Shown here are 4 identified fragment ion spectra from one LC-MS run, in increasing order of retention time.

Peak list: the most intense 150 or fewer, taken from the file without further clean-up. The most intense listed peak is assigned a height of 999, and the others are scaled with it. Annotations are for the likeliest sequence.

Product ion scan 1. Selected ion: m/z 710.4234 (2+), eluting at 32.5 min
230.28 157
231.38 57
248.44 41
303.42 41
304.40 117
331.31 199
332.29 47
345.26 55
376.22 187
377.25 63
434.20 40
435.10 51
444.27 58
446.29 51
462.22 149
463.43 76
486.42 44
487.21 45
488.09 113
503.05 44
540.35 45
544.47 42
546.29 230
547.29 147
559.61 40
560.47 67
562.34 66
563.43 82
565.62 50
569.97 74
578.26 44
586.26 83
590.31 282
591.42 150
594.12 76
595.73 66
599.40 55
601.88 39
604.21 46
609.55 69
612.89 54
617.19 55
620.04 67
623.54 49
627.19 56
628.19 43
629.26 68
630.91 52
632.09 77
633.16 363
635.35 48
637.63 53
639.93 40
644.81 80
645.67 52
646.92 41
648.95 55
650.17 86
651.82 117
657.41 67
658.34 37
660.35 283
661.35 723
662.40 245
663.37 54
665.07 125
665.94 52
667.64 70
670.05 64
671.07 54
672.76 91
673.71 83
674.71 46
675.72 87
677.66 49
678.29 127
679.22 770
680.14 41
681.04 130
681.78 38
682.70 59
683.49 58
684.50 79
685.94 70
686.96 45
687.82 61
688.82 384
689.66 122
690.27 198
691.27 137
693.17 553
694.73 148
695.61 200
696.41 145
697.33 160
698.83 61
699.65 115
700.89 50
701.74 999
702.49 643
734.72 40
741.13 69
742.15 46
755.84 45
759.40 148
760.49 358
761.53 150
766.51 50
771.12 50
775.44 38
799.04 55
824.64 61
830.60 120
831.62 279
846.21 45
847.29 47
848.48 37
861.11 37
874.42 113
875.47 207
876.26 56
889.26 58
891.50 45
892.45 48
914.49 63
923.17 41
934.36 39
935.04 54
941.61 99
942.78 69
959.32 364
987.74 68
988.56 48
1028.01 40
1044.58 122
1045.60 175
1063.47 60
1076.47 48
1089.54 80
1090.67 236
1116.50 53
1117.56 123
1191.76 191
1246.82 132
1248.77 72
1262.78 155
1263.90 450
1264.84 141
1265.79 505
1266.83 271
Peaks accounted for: 376.22 [y(1)+ +K[+229.1629]], 546.29 [y(2)+ +K[+42.0106]], 660.35 [y(3)+ +N], 759.40 [y(4)+ +V], 830.60 [y(5)+ +A], 1089.54 [y(7)+ +MQ], 331.31 [b(1)+ +[+229.1629]-T], 462.22 [b(2)+ +M], 590.31 [b(3)+ +Q], 661.35 [b(4)+ +A], 760.49 [b(5)+ +V], 874.42 [b(6)+ +N], 1044.58 [b(7)+ +K[+42.0106]], 941.61 [y(6)-NH3+], 444.27 [b(2)-H2O+], 434.20 [a(2)+], 562.34 [a(3)+], 701.74 [p-H2O++], 377.25 [y(1)+ iso1], 662.40 [b(4)+ iso1], 761.53 [b(5)+ iso1], 942.78 [y(6)-NH3+ iso1]
Sequence: [+229.1629]-TMQAVNK[+42.0106]K[+229.1629]
Estimated probability: 99%
Alternative assignments: nothing close
Mods: a TMT 6/10/11-plex tag on the N-terminus, acetylation on K7 and a TMT 6/10/11-plex tag on K8 | From protein: Charged multivesicular body protein 2b (CHMP2B, Q9UQN3)

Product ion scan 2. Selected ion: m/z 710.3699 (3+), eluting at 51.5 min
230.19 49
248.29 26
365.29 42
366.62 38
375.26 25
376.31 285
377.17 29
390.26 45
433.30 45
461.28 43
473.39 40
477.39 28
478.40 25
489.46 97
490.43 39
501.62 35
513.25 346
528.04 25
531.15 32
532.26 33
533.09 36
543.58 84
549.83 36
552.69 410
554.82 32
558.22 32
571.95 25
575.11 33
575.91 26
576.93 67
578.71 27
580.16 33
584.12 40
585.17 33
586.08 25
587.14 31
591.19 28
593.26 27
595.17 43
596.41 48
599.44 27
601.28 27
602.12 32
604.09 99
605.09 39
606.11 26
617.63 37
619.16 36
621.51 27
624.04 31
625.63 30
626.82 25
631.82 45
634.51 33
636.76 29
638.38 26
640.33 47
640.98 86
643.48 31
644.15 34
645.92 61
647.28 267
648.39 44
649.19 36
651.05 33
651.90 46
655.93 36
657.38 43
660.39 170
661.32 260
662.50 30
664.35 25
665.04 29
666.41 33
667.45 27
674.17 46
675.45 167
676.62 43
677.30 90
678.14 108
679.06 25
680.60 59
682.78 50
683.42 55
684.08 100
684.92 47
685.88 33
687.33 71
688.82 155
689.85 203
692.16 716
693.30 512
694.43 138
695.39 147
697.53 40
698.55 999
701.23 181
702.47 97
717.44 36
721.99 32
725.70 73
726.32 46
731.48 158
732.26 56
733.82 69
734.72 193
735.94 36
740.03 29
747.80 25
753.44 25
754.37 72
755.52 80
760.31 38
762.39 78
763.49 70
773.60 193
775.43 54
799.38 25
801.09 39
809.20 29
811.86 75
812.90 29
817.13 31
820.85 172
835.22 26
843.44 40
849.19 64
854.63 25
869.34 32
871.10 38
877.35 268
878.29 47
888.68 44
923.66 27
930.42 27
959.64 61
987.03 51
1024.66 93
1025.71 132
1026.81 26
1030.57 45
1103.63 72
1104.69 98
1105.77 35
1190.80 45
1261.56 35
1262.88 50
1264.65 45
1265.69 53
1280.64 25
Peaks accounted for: 376.31 [y(1)+ +K[+229.1629]], 661.32 [y(4)+ +GDI], 762.39 [y(5)+ +T], 513.25 [b(2)+ +[+229.1629]-LK[+42.0106]], 1280.64 [b(8)+], 640.98 [b(8)++], 734.72 [b(10)++ +ST], 820.85 [b(12)++ +GD], 877.35 [b(13)++ +I], 489.46 [y(7)++ or y(2)+], 604.09 [y(9)++ or y(3)+], 684.08 [y(10)++ or b(9)++], 377.17 [y(1)+ iso1], 662.50 [y(4)+ iso1]
Sequence: [+229.1629]-LK[+42.0106]SYC[+57.0215]NDQSTGDIK[+229.1629]
Estimated probability: 99%
Alternative assignments: nothing close
Mods: a TMT 6/10/11-plex tag on the N-terminus, acetylation on K2, carbamidomethylation on C5 and a TMT 6/10/11-plex tag on K14 | From protein: Hypoxanthine-guanine phosphoribosyltransferase (HPRT1, P00492)

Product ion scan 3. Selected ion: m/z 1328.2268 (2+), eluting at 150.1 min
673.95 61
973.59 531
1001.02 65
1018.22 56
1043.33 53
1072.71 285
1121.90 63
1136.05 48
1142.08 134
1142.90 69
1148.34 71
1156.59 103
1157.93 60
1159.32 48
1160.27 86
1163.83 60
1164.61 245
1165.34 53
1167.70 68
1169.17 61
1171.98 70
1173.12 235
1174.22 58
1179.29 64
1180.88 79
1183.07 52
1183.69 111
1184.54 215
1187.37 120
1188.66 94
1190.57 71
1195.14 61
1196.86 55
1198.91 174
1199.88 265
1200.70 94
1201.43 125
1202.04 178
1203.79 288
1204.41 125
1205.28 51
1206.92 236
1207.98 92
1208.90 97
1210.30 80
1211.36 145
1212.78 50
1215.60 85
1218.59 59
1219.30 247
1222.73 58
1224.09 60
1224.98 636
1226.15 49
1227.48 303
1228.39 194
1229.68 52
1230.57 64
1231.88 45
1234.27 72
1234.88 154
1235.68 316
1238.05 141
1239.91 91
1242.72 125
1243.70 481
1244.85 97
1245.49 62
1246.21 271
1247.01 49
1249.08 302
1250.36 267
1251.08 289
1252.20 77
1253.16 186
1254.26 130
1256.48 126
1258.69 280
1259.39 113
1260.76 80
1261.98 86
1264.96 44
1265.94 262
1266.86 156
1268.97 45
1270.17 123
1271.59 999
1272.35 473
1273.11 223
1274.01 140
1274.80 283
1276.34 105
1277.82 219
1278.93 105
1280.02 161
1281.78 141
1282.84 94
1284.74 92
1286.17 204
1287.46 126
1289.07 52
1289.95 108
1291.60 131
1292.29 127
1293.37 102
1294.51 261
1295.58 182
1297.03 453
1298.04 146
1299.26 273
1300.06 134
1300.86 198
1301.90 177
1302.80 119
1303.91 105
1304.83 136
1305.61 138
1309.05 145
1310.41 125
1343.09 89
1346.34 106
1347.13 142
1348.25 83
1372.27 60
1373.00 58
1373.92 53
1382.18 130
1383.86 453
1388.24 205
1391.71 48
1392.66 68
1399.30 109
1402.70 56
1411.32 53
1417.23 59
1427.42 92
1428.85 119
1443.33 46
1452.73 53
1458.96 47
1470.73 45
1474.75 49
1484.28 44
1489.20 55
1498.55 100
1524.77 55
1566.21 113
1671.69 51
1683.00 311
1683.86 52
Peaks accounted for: 973.59 [y(7)+], 1072.71 [y(8)+ +V], 1428.85 [y(12)+], 1271.59 [y(23)++], 1156.59 [b(11)+], 1227.48 [b(12)+ +A], 1284.74 [b(13)+ +G], 1383.86 [b(14)+ +V], 1470.73 [b(15)+ +S], 1683.00 [b(17)+ +LV], 1167.70 [y(9)-H2O+], 1452.73 [b(15)-H2O+], 1228.39 [b(12)+ iso1], 1683.86 [b(17)+ iso1]
Sequence: [+42.0106]-AQASLLAC[+57.0215]EGLAGVSLVPTAASK[+42.0106]K[+229.1629]
Estimated probability: 90%
Alternative assignments: nothing close
Mods: acetylation on the N-terminus, carbamidomethylation on C8, acetylation on K23 and a TMT 6/10/11-plex tag on K24 | From protein: Zinc finger protein 740 (ZNF740, Q8NDX6)

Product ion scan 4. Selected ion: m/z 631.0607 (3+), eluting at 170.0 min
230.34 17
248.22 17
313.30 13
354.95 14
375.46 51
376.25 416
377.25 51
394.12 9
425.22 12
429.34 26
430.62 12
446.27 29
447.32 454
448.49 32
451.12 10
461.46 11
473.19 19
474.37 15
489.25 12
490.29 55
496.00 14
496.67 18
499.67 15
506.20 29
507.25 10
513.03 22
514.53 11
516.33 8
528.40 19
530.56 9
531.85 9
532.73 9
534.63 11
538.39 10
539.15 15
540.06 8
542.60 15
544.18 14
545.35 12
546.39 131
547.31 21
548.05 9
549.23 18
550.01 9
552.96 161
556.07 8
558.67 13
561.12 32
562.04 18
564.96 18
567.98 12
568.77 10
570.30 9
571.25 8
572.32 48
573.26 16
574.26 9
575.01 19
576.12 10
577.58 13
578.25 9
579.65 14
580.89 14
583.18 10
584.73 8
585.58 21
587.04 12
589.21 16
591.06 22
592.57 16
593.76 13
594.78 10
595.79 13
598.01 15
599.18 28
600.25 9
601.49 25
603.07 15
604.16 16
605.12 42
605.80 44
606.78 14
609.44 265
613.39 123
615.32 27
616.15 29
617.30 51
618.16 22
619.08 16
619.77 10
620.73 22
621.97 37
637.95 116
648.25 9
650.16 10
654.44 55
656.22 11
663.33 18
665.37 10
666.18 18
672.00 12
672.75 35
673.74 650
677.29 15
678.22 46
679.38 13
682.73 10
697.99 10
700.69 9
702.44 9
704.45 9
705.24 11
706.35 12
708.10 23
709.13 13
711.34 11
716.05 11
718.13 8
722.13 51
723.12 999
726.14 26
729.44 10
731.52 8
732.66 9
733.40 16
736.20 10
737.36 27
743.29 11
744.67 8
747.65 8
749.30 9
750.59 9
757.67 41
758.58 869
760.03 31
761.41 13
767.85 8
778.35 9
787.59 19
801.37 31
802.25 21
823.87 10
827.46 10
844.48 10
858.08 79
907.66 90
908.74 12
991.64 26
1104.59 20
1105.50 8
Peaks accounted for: 376.25 [y(1)+ +K[+229.1629]], 447.32 [y(2)+ +A], 546.39 [y(3)+ +V], 617.30 [y(4)+ +A], 991.64 [b(7)+], 1104.59 [b(8)+ +I], 552.96 [b(8)++], 609.44 [b(9)++ +I], 637.95 [b(10)++ +G], 673.74 [b(11)++ +A], 723.12 [b(12)++ +V], 758.58 [b(13)++ +A], 429.34 [y(2)-H2O+], 613.39 [b(4)-NH3+], 377.25 [y(1)+ iso1], 448.49 [y(2)+ iso1], 547.31 [y(3)+ iso1], 618.16 [y(4)+ iso1], 1105.50 [b(8)+ iso1]
Sequence: [+229.1629]-LSSLDVFIIGAVAK[+229.1629]
Estimated probability: 99%
Alternative assignments: nothing close
Mods: a TMT 6/10/11-plex tag on the N-terminus and a TMT 6/10/11-plex tag on K14 | From protein: Peroxisomal membrane protein PMP34 (SLC25A17, O43808)

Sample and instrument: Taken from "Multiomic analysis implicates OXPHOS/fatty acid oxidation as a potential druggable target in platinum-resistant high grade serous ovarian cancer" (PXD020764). The origin of the sample is Homo sapiens. Sample conditions: material: cells; health: high grade serous ovarian cancer; extract: acetyl-lysine peptide enrichment (acetylome); multiplexed conditions: cell line pairs (platinum-sensitive and resistant), carboplatin 8 h, 24 h or vehicle, plus bridge channel. The digest was prepared with trypsin. How were the spectra acquired? On Orbitrap Fusion, using CID. Fragment m/z values are accurate only to about 0.5.